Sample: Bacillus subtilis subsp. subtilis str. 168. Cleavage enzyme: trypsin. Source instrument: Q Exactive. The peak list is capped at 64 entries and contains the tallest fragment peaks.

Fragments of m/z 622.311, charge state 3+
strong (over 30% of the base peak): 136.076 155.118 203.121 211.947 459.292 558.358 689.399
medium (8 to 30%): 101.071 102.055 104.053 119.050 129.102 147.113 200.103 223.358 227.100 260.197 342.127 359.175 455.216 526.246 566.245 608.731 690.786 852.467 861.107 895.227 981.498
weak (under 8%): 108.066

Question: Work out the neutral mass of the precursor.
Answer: Using (m/z − 1.00728) × 3, the mass is 1863.911 Da.

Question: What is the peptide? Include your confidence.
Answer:
1. VMQPEDLAEYMVAQLK | 99%

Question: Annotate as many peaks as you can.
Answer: 147.11 = y1 | 260.20 = y2 | 459.29 = y4 | 558.36 = y5 | 689.40 = y6 | 852.47 = y7 | 981.50 = y8 | 359.18 = b3 | 129.10 = y1-H2O | 203.12 = a2 | 200.10 = internal AQ | 227.10 = internal PE | 342.13 = internal PED | 455.22 = internal PEDL | 101.07 = imm. Q | 102.06 = imm. E | 104.05 = imm. M | 136.08 = imm. Y

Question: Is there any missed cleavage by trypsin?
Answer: There are none.